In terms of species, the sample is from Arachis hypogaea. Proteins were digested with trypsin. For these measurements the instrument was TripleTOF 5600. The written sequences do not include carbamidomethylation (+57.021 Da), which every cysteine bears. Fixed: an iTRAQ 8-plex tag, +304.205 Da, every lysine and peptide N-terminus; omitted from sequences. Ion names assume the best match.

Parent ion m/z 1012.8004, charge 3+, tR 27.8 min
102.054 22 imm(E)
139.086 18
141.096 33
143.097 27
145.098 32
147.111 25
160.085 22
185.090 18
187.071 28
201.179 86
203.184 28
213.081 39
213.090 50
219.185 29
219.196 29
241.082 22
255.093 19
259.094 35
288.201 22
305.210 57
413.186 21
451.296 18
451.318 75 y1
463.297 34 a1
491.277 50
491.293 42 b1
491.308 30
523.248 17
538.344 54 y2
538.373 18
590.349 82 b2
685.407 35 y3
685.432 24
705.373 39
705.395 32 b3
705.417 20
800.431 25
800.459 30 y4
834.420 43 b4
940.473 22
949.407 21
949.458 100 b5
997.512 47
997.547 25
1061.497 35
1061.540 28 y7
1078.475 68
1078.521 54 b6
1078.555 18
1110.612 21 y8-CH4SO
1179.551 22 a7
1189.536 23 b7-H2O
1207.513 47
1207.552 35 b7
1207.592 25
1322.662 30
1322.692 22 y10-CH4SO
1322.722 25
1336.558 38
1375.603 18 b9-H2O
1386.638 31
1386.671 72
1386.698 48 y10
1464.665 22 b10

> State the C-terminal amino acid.
K (lysine).

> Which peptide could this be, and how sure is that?
WVDEDEEEGAGEPDLGGM[Oxidation]DFSK
Confidence in the match: 99%
Other possibilities: none found

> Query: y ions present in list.
y1, y2, y3, y4, y7 and y10.

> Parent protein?
Co-chaperone protein p23 (Ahy_A06g027034, A0A445CMF2), residues 108 to 129 (not unique: other genes encoding it, 1).